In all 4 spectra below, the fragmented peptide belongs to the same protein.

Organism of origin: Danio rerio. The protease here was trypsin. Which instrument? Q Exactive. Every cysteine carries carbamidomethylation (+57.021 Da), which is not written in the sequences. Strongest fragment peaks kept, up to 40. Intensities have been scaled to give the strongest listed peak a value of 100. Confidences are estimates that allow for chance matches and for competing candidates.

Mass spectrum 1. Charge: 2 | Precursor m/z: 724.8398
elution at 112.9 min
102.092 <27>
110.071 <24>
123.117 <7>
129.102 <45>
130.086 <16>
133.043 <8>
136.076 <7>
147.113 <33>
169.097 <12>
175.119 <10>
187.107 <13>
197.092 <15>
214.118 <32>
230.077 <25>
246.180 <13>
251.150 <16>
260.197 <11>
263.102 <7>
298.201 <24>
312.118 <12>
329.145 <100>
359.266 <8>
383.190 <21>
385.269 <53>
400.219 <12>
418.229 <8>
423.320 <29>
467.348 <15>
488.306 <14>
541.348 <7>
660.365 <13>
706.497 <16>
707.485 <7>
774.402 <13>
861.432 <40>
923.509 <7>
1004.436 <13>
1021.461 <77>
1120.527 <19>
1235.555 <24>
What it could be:
* VNDVCSNGDELVK 99%
Assignments: 129.102 is y1-H2O, 130.086 is y1-NH3, 133.043 is imm(C(cam)), 147.113 is y1, 197.092 is b2-NH3, 214.118 is b2, 230.077 is internal ND, 246.180 is y2, 312.118 is b3-NH3, 329.145 is b3, 359.266 is y3, 488.306 is y4, 774.402 is y7, 861.432 is y8, 1004.436 is y9-NH3, 1021.461 is y9, 1120.527 is y10, 1235.555 is y11

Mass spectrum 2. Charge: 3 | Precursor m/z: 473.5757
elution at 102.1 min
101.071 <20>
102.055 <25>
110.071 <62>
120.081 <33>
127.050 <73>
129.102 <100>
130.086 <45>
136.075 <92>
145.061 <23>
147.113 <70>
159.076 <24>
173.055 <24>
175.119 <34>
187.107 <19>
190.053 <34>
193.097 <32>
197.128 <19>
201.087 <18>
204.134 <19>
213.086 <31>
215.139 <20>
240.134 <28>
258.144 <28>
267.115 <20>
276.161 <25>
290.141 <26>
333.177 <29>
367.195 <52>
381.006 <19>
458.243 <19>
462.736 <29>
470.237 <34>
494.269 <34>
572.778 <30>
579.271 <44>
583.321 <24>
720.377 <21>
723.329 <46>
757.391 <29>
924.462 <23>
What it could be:
* EKEPIVGSPDYGK 99%
Assignments: 102.055 is a1, 129.102 is y1-H2O, 130.086 is y1-NH3, 136.075 is imm(Y), 147.113 is y1, 187.107 is y2-NH3, 204.134 is y2, 240.134 is b2-H2O, 258.144 is b2, 290.141 is y5++, 367.195 is y3, 572.778 is y11-NH3++, 579.271 is y5, 723.329 is y7

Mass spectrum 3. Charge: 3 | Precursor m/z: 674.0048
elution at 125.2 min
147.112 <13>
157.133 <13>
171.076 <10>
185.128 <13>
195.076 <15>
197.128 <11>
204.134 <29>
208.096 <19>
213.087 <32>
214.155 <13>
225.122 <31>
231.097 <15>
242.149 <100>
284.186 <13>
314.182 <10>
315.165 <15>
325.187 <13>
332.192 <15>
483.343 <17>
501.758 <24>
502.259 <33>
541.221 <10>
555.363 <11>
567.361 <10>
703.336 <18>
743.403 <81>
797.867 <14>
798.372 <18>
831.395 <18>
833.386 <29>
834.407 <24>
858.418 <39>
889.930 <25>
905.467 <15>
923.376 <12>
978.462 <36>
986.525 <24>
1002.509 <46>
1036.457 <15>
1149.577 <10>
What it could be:
* LQIASDENYKDPSNLQGK 99%
Assignments: 147.112 is y1, 157.133 is internal IA-CO, 185.128 is internal IA, 204.134 is y2, 213.087 is internal DP, 214.155 is a2, 225.122 is b2-NH3, 242.149 is b2, 314.182 is y3-H2O, 315.165 is y3-NH3, 332.192 is y3, 743.403 is y7, 797.867 is y14++, 798.372 is y14++ isotope, 833.386 is y15++, 889.930 is y16++, 986.525 is y9, 1149.577 is y10

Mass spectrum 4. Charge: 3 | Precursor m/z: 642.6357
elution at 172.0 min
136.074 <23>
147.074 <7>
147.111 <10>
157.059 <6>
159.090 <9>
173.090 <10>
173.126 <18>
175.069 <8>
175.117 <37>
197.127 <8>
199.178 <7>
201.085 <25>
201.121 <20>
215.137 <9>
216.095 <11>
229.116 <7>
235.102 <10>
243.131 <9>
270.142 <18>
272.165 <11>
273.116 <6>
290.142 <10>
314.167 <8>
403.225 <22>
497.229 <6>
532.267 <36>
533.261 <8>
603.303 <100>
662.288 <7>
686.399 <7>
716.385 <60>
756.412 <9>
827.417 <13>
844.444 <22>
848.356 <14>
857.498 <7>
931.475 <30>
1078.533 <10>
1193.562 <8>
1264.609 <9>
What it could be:
* SSLSSAEADFSQLAELDR 90%
Assignments: 147.074 is a2, 157.059 is b2-H2O, 173.090 is internal AE-CO, 173.126 is internal SL-CO, 175.069 is b2, 175.117 is y1, 201.085 is internal AE, 201.121 is internal SL, 215.137 is internal EL-CO, 216.095 is internal SQ, 229.116 is internal LD, 243.131 is internal EL, 270.142 is b3-H2O, 273.116 is y2-NH3, 290.142 is y2, 314.167 is internal LAE, 403.225 is y3, 532.267 is y4, 603.303 is y5, 662.288 is b7, 716.385 is y6, 827.417 is y7-NH3, 844.444 is y7, 848.356 is b9, 931.475 is y8, 1078.533 is y9, 1193.562 is y10, 1264.609 is y11

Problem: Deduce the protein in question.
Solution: Spectrin alpha chain, non-erythrocytic 1 (sptan1, A0A8M9PQF2).